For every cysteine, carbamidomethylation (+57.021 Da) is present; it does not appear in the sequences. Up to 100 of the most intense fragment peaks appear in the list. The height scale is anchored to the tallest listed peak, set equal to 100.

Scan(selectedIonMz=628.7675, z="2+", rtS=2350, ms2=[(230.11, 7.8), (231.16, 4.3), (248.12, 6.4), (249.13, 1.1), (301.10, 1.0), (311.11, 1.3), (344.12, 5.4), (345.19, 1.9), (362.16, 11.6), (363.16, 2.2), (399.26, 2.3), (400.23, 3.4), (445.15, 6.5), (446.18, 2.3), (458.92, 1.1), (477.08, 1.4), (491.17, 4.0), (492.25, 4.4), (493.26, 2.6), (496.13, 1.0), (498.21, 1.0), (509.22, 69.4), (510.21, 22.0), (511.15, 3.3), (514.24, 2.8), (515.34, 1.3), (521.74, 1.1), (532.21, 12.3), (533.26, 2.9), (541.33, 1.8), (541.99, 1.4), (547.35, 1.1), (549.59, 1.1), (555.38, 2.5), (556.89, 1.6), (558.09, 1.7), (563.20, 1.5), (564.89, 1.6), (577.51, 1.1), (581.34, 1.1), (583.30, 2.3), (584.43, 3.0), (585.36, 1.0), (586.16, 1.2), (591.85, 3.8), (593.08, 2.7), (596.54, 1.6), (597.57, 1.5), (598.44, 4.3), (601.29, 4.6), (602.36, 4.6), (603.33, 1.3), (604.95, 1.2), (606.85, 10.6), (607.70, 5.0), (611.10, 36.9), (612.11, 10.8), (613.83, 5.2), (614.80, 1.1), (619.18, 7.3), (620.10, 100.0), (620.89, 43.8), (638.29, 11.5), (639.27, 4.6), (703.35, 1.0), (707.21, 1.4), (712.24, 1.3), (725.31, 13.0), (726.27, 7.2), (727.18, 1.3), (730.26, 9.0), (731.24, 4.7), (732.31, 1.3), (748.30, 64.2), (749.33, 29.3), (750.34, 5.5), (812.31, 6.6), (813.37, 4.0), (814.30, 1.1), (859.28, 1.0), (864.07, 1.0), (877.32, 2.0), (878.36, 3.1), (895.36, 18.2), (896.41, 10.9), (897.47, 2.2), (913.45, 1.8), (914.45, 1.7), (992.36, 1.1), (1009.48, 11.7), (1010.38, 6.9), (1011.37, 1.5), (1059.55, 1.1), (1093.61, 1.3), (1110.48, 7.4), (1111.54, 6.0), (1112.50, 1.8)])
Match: LDDTSSEFNTQ (confidence 99%)
PTMs: none; Molecular formula: C51H77N13O24; Calculated monoisotopic mass: 1255.5204 Da; Bonds covered: 7 of 10; From protein: Succinate dehydrogenase flavoprotein subunit (sdhA, P0AC43); Neutral mass: 1255.520 Da; Termini: one end was not made by the enzyme; Order not shown by the fragments: L1-T4
Assignments: y2-H2O 230.11, y2 248.12, y3 362.16, y3 iso1 363.16, b4 445.15, b4 iso1 446.18, y4-H2O 491.17, y4-NH3 492.25, y4 509.22, y4 iso1 510.21, b5-H2O 514.24, b5-H2O iso1 515.34, b5 532.21, b5 iso1 533.26, b6-H2O 601.29, b6 619.18, parent-H2O²⁺ 620.10, y5 638.29, y5 iso1 639.27, y6 725.31, y6 iso1 726.27, b7-H2O 730.26, b7-H2O iso1 731.24, b7 748.30, b7 iso1 749.33, y7 812.31, y7 iso1 813.37, b8-H2O 877.32, b8 895.36, b8 iso1 896.41, b9 1009.48, b10 1110.48, b10 iso1 1111.54

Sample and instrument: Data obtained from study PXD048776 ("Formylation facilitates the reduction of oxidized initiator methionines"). The biological material was derived from Escherichia coli. Recorded for this sample: method: C18 nanoLC, Orbitrap Fusion Lumos, positive mode, DDA CID. The sample was digested using trypsin. How were the ions fragmented? By CID. The fragment scans are low resolution (about ±0.5 m/z).